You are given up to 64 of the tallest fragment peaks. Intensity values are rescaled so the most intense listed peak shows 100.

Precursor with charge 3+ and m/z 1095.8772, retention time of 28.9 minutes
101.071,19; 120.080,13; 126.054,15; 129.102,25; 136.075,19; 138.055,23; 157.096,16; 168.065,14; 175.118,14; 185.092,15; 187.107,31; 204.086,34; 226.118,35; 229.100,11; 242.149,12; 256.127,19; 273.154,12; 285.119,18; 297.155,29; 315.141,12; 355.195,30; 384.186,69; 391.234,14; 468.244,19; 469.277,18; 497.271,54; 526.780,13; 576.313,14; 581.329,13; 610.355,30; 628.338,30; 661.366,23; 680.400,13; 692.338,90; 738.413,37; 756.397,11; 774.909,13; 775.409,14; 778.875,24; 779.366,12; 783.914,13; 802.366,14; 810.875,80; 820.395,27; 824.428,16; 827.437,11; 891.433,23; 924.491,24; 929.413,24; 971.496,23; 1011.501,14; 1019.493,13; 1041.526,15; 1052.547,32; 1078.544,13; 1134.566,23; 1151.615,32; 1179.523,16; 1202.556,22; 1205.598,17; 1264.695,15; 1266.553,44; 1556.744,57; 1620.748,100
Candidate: SPAQILQWQVLSNTVPAK[+58.0055]SC[+57.0215]QAQPTTM[+15.9949]AR, probability 45% or SPAQILQWQVLSNTVPAK[+58.0055]SC[+57.0215]QAQP[+15.9949]TTMAR, probability 25%
Too few site-determining ions to place the modification firmly.
Precursor neutral mass: 3284.610 Da
Matched peaks (first sequence): Q immonium 101.071 | a(2) 157.096 | y(1) 175.118 | b(2) 185.092 | internal QP 226.118 | internal QI 242.149 | b(3) 256.127 | internal PAQ 297.155 | internal PAK[+58.0055] 355.195 | b(4) 384.186 | a(5) 469.277 | b(5) 497.271 | b(6) 610.355 | y(6)-CH4SO 628.338 | y(6) 692.338 | b(7) 738.413 | y(7)-CH4SO 756.397 | y(14)-CH4SO 2+ 778.875 | y(14)-NH3 2+ 802.366 | y(14) 2+ 810.875 | y(7) 820.395 | y(8)-CH4SO 827.437 | y(8) 891.433 | b(8) 924.491 | y(9) 1019.493 | b(9) 1052.547 | b(10) 1151.615 | y(10) 1179.523 | y(11)-CH4SO 1202.556 | b(11) 1264.695 | y(11) 1266.553 | y(14)-CH4SO 1556.744 | y(14) 1620.748

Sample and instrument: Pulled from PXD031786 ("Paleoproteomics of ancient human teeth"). organism=Homo sapiens. Metaproteomes of ancient human teeth from historic sites were characterised by shotgun proteomics to identify human and microbial proteins and their origins. Several teeth were each analysed as multiple sub-samples, using an iterative database search strategy. Sample details: material: ancient tooth. The enzyme used for digestion was trypsin. MS instrument: Orbitrap Exploris 480.